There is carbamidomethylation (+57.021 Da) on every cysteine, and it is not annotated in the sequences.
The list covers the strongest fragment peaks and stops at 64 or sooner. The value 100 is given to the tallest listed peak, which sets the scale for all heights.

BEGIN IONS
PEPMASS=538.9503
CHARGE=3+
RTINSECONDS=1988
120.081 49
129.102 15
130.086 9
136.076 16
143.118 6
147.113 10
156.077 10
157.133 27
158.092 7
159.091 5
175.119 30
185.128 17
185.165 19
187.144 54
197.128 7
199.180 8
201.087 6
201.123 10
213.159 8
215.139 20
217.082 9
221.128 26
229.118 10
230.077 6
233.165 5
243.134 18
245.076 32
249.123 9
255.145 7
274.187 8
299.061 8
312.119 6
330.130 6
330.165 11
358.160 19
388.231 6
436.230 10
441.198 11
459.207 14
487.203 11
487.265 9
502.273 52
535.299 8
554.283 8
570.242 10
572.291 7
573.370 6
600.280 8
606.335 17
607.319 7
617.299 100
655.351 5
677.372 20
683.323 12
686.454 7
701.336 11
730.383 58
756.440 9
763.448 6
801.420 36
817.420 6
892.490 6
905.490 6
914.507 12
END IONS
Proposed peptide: TIDELELAIDNNVR
Assignment confidence: very high, 99%
Mods: none
Chemical formula: C68H115N19O26
Calculated mass: 1613.8261 Da
Mass error: +1.9 ppm
Intensity explained: 63%
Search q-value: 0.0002
Protein: Diaminopimelate decarboxylase (lysA, A3DD89)
Position in protein: 114-127
Order not fixed by the main ion series: T1-I2
Peak annotations: 175.119 y1 +R; 274.187 y2 +V; 388.231 y3 +N; 502.273 y4 +N; 617.299 y5 +D; 730.383 y6 +I; 801.420 y7 +A; 914.507 y8 +L; 215.139 b2 +TI; 330.165 b3 +D; 459.207 b4 +E; 572.291 b5 +L; 701.336 b6 +E; 158.092 y1-NH3; 197.128 b2-H2O; 441.198 b4-H2O; 554.283 b5-H2O; 683.323 b6-H2O; 187.144 a2; 157.133 internal-LA-CO; 185.128 internal-LA; 201.123 internal-ID-CO; 217.082 internal-DE-CO; 229.118 internal-ID; 230.077 internal-DN; 243.134 internal-EL; 245.076 internal-DE; 358.160 internal-IDE; 487.203 internal-DELE

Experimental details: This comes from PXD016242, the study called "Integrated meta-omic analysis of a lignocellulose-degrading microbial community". The sample: organism: SEM1b microbial consortium (Ruminiclostridium thermocellum, Coprothermobacter proteolyticus, Methanothermobacter thermautotrophicus and others); material: cells from culture; medium: spruce cellulose medium; time: 18 h. Digestion: trypsin. The fragmentation method was HCD, and the measurements were made on Q Exactive.